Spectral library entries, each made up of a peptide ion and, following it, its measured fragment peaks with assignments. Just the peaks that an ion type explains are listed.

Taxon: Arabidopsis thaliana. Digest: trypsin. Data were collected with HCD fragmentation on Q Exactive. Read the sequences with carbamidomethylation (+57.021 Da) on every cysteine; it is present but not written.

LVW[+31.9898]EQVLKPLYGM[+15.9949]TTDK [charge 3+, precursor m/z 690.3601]
m/z 183.149, intensità 8 PL-CO internal
m/z 185.165, intensità 100 a2
m/z 200.140, intensità 5 QV-CO internal
m/z 211.144, intensità 7 PL internal
m/z 213.160, intensità 28 b2
m/z 228.135, intensità 6 QV internal
m/z 242.186, intensità 9 LK internal
m/z 348.121, intensità 8 W[+31.9898]E internal
m/z 431.229, intensità 11 b3
m/z 476.178, intensità 13 W[+31.9898]EQ internal
m/z 521.248, intensità 25 y9^2
m/z 560.269, intensità 6 b4
m/z 575.243, intensità 19 VW[+31.9898]EQ internal
m/z 585.299, intensità 14 y10^2
m/z 668.296, intensità 11 y6
m/z 684.355, intensità 5 precursor-H2O^3
m/z 688.330, intensità 15 b5
m/z 755.402, intensità 12 y13^2
m/z 787.396, intensità 10 b6
m/z 819.925, intensità 19 y14^2
m/z 831.358, intensità 13 y7
m/z 896.958, intensità 15 y15-CH4SO^2
m/z 900.488, intensità 5 b7
m/z 920.447, intensità 9 y15-NH3^2
m/z 928.960, intensità 70 y15^2
m/z 944.445, intensità 5 y8
m/z 946.492, intensità 8 y16-CH4SO^2
m/z 977.495, intensità 19 y9-CH4SO
m/z 978.494, intensità 26 y16^2
m/z 1041.491, intensità 56 y9
m/z 1169.591, intensità 7 y10
m/z 1218.673, intensità 5 y11-CH4SO
m/z 1282.673, intensità 5 y11
Match confidence: 0.90

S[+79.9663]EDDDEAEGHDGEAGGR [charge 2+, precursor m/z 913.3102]
m/z 175.119, intensità 1 y1
m/z 199.070, intensità 1 b2-H3PO4
m/z 232.140, intensità 1 y2
m/z 245.077, intensità 1 ED internal
m/z 289.162, intensità 3 y3
m/z 314.097, intensità 2 b3-H3PO4
m/z 360.199, intensità 6 y4
m/z 429.124, intensità 1 b4-H3PO4
m/z 544.153, intensità 4 b5-H3PO4
m/z 546.263, intensità 8 y6
m/z 583.744, intensità 2 y12-H2O^2
m/z 592.749, intensità 3 y12^2
m/z 650.262, intensità 5 y13^2
m/z 661.290, intensità 6 y7
m/z 673.195, intensità 4 b6-H3PO4
m/z 707.777, intensità 5 y14^2
m/z 744.232, intensità 2 b7-H3PO4
m/z 765.289, intensità 5 y15^2
m/z 798.349, intensità 4 y8
m/z 829.812, intensità 3 y16^2
m/z 855.369, intensità 8 y9
m/z 864.322, intensità 100 precursor-H3PO4^2
m/z 873.274, intensità 2 b8-H3PO4
m/z 904.305, intensità 6 precursor-H2O^2
m/z 984.413, intensità 6 y10
m/z 1055.451, intensità 8 y11
m/z 1067.364, intensità 1 b10-H3PO4
m/z 1182.380, intensità 2 b11-H3PO4
m/z 1184.493, intensità 3 y12
m/z 1280.357, intensità 1 b11
m/z 1299.519, intensità 1 y13
m/z 1368.447, intensità 1 b13-H3PO4
m/z 1439.489, intensità 1 b14-H3PO4
m/z 1466.428, intensità 1 b13
Match confidence: 0.99

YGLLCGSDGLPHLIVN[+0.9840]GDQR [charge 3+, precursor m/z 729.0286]
m/z 175.119, intensità 4 y1
m/z 199.181, intensità 7 LL-CO internal
m/z 221.092, intensità 39 b2
m/z 227.176, intensità 4 LL internal
m/z 235.120, intensità 11 PH internal
m/z 274.122, intensità 5 LC internal
m/z 284.197, intensità 5 GLL internal
m/z 303.178, intensità 58 y2
m/z 334.176, intensità 74 b3
m/z 419.265, intensità 14 a4
m/z 447.261, intensità 12 b4
m/z 475.226, intensità 19 y4
m/z 526.777, intensità 5 y9^2
m/z 575.305, intensità 36 y10^2
m/z 579.294, intensità 5 a5
m/z 590.255, intensità 29 y5
m/z 607.291, intensità 8 b5
m/z 617.972, intensità 10 y17^3
m/z 635.798, intensità 5 b12^2
m/z 655.668, intensità 8 y18^3
m/z 660.357, intensità 14 y12^2
m/z 689.321, intensità 27 y6
m/z 692.341, intensità 6 b13^2
m/z 717.870, intensità 6 y13^2
m/z 723.023, intensità 5 precursor-H2O^3
m/z 748.882, intensità 3 b14^2
m/z 749.387, intensità 4 b14^2 iso1
m/z 761.386, intensità 9 y14^2
m/z 789.897, intensità 51 y15^2
m/z 802.406, intensità 29 y7
m/z 860.912, intensità 6 y16-H2O^2
m/z 861.404, intensità 9 y16-NH3^2
m/z 869.912, intensità 100 y16^2
m/z 915.489, intensità 17 y8
m/z 926.454, intensità 42 y17^2
m/z 941.955, intensità 4 b18^2
m/z 942.456, intensità 6 b18^2 iso1
m/z 982.997, intensità 5 y18^2
m/z 1011.508, intensità 7 y19^2
m/z 1036.472, intensità 5 b10
m/z 1149.599, intensità 39 y10
Match confidence: 0.99

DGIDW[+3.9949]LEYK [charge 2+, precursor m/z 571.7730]
m/z 129.102, intensità 13 y1-H2O
m/z 130.086, intensità 7 y1-NH3
m/z 136.076, intensità 8 Imm-Y
m/z 145.061, intensità 9 a2
m/z 147.113, intensità 19 y1
m/z 173.056, intensità 12 b2
m/z 258.145, intensità 11 a3
m/z 286.140, intensità 16 b3
m/z 310.176, intensità 26 y2
m/z 401.167, intensità 6 b4
m/z 419.191, intensità 4 IDW[+3.9949] internal
m/z 421.209, intensità 9 y3-H2O
m/z 439.217, intensità 14 y3
m/z 485.748, intensità 4 y7^2
m/z 548.234, intensità 4 DW[+3.9949]LE internal
m/z 552.301, intensità 14 y4
m/z 725.351, intensità 4 y5-NH3
m/z 742.378, intensità 25 y5
m/z 857.404, intensità 100 y6
m/z 970.493, intensità 8 y7
Match confidence: 0.90

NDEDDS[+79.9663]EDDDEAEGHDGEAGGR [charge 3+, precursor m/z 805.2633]
m/z 202.083, intensità 40 a2
m/z 213.051, intensità 18 b2-NH3
m/z 230.077, intensità 100 b2
m/z 231.061, intensità 12 DD internal
m/z 245.077, intensità 20 DE internal
m/z 342.094, intensità 24 b3-NH3
m/z 359.119, intensità 52 b3
m/z 360.198, intensità 21 y4
m/z 399.678, intensità 14 y8^2
m/z 428.189, intensità 50 y9^2
m/z 474.148, intensità 16 b4
m/z 492.711, intensità 17 y10^2
m/z 528.230, intensità 16 y11^2
m/z 528.729, intensità 17 y11^2 iso1
m/z 546.263, intensità 32 y6
m/z 583.746, intensità 15 y12-H2O^2
m/z 592.754, intensità 12 y12^2
m/z 650.264, intensità 12 y13^2
m/z 661.291, intensità 36 y7
m/z 707.775, intensità 41 y14^2
m/z 728.912, intensità 14 y20^3
m/z 765.292, intensità 73 y15^2
m/z 772.602, intensità 44 precursor-H3PO4^3
m/z 798.348, intensità 19 y8
m/z 799.261, intensità 22 precursor-H2O^3
m/z 829.813, intensità 22 y16^2
m/z 855.376, intensità 40 y9
m/z 864.320, intensità 64 y17-H3PO4^2
m/z 913.314, intensità 38 y17^2
m/z 921.836, intensità 69 y18-H3PO4^2
m/z 970.838, intensità 34 y18^2
m/z 979.353, intensità 61 y19-H3PO4^2
m/z 984.419, intensità 13 y10
m/z 1028.340, intensità 51 y19^2
m/z 1043.870, intensità 21 y20-H3PO4^2
m/z 1055.452, intensità 17 y11
m/z 1083.863, intensità 28 y20-H2O^2
m/z 1092.856, intensità 17 y20^2
m/z 1093.361, intensità 26 y20^2 iso1
m/z 1184.496, intensità 13 y12
Match confidence: 0.99